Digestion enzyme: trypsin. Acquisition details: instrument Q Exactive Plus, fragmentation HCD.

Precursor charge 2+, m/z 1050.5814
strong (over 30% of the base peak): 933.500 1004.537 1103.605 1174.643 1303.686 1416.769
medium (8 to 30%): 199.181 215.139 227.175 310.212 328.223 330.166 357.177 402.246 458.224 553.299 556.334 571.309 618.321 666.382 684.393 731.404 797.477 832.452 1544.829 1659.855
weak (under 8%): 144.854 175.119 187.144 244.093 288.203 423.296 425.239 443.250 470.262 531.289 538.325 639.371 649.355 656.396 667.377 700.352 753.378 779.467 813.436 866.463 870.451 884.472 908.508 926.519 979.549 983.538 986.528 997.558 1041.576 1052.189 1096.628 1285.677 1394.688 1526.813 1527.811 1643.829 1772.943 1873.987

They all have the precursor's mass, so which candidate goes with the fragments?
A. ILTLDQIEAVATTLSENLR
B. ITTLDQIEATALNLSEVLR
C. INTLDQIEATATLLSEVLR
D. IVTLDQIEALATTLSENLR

Choice A (ILTLDQIEAVATTLSENLR). How many b and y ions match? 25 for A, 3 for B, 2 for C and 11 for D.

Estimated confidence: very strong
Matched peaks: y1 = 175.119; y2 = 288.203; y3 = 402.246; y4 = 531.289; y5 = 618.321; y6 = 731.404; y7 = 832.452; y8 = 933.500; y9 = 1004.537; y10 = 1103.605; y11 = 1174.643; y12 = 1303.686; y13 = 1416.769; y14 = 1544.829; y15 = 1659.855; y16 = 1772.943; y17 = 1873.987; b2 = 227.175; b3 = 328.223; b5 = 556.334; b6 = 684.393; b7 = 797.477; b8 = 926.519; b9 = 997.558; b10 = 1096.628; y9-H2O = 986.528; y12-H2O = 1285.677; y14-H2O = 1526.813; y14-NH3 = 1527.811; b3-H2O = 310.212; b4-H2O = 423.296; b5-H2O = 538.325; b6-H2O = 666.382; b7-H2O = 779.467; b8-H2O = 908.508; b9-H2O = 979.549; a2 = 199.181; a6 = 656.396; precursor-H2O²⁺ = 1041.576; int LT-CO = 187.144; int LT = 215.139; int DQ = 244.093; int TLD = 330.166; int LDQ = 357.177; int LTLD = 443.250; int TLDQ = 458.224; int LDQI = 470.262